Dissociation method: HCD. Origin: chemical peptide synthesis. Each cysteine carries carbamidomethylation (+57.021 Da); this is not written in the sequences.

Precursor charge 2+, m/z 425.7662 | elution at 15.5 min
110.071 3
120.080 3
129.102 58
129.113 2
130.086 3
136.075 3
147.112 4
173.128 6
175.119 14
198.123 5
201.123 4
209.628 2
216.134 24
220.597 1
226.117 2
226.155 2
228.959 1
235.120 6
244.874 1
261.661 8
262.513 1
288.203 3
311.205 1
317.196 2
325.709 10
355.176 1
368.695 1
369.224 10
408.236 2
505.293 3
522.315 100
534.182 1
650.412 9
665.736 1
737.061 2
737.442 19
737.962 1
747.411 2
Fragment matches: 110.071 -> immonium H, 129.113 -> immonium R, 173.128 -> a2, 175.119 -> y1, 198.123 -> int. SK-H2O, 201.123 -> b2, 216.134 -> int. SK, 226.155 -> int. KP, 235.120 -> int. PH, 261.661 -> y4^2, 288.203 -> y2, 311.205 -> b3-H2O, 317.196 -> y5-NH3^2, 325.709 -> y5^2, 369.224 -> y6^2, 408.236 -> y3-NH3, 505.293 -> y4-NH3, 522.315 -> y4, 650.412 -> y5, 737.442 -> y6
Candidate sequences:
#1 ISKPHLR, 0.98
Elemental formula: C38H67N13O9
Theoretical neutral mass: 849.5185 Da
Precursor mass error: -0.7 ppm
Bonds covered: 5 of 6
Neutral mass: 849.518 Da
Residues whose order the peaks leave open: P4-H5